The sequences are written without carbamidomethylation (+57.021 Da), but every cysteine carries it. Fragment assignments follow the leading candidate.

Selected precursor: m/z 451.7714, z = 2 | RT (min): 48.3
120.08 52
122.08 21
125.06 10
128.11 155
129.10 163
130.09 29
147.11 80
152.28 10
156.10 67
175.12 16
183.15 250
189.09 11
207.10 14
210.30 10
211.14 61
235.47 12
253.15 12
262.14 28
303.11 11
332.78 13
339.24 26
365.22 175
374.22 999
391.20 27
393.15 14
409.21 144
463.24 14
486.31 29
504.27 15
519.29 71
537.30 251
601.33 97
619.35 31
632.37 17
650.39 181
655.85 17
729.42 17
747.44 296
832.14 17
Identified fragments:
147.11 → y1
262.14 → y2
409.21 → y3
537.30 → y4
650.39 → y5
747.44 → y6
374.22 → y6^2
156.10 → b1
253.15 → b2
129.10 → y1-H2O
130.09 → y1-NH3
391.20 → y3-H2O
519.29 → y4-H2O
632.37 → y5-H2O
365.22 → y6-H2O^2
128.11 → a1
183.15 → internal-PI-CO
211.14 → internal-PI
339.24 → internal-PIK
486.31 → internal-PIKF
601.33 → internal-PIKFD
120.08 → imm(F)
Interpretation: (+42.01)-LPIKFDK
Reliability: high, 99%
Other candidates: none in contention
Modifications: acetylation on the N-terminus; Calculated monoisotopic mass: 901.5273 Da; Cleavages seen: 6 of 6; Protein match: Complement C1q tumor necrosis factor-related protein 2 (C1QTNF2, Q9BXJ5); Protein positions: 165-171; Taxon: Homo sapiens; Measured neutral mass: 901.528 Da; Residues whose order the peaks leave open: none

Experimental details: The sample originates from Homo sapiens. Proteins were proteolysed with trypsin. Fragmentation by HCD.